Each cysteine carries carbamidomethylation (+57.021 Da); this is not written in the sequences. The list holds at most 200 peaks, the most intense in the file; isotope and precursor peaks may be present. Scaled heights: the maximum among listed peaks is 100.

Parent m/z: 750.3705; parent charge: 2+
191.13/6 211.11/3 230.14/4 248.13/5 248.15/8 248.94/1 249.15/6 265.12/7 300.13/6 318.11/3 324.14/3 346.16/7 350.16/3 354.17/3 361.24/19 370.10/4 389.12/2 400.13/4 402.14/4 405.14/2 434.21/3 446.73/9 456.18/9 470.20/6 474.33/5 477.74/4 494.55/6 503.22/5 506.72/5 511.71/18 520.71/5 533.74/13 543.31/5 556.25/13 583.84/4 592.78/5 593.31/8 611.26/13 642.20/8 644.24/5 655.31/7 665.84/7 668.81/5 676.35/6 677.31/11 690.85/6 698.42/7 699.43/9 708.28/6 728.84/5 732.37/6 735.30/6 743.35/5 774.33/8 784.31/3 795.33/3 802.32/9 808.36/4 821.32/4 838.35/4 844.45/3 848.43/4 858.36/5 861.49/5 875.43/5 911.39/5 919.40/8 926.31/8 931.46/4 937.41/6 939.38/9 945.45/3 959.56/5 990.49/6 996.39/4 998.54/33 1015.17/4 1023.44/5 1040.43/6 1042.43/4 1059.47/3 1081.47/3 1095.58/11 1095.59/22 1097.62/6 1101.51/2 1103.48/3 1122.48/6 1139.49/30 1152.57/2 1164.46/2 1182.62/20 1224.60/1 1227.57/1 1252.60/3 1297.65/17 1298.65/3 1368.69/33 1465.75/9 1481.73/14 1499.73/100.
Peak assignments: 361.24: y(3)+, 698.42: y(6)+, 861.49: y(7)+, 998.54: y(8)+, 1095.59: y(9)+, 1182.62: y(10)+, 1297.65: y(11)+, 1368.69: y(12)+, 405.14: b(4)+, 802.32: b(7)+, 939.38: b(8)+, 470.20: b(8)++, 1040.43: b(9)+, 520.71: b(9)++, 1139.49: b(10)+, 677.31: b(12)++, 844.45: y(7)-NH3+, 784.31: b(7)-H2O+, 511.71: b(9)-H2O++, 774.33: a(7)+, 1499.73: precursor+, 1298.65: y(11)+ iso1
Shortlist:
1) MADSPHYHTVLTK	0.99
Modifications: none; Monoisotopic mass: 1498.7238 Da; Precursor error: +1.7 ppm; Explained intensity: 47%; Cleavages seen: 11 of 12; From protein: Cystathionine beta-synthase (Cbs, Q91WT9); Protein's organism: Mus musculus

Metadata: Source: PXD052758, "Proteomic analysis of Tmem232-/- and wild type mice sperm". Taxonomy: Mus musculus. The digesting enzyme was trypsin. Instrument for these spectra: timsTOF Pro. These are deconvoluted peaks, so an ion of higher charge, the precursor included, can appear at its 1+ m/z.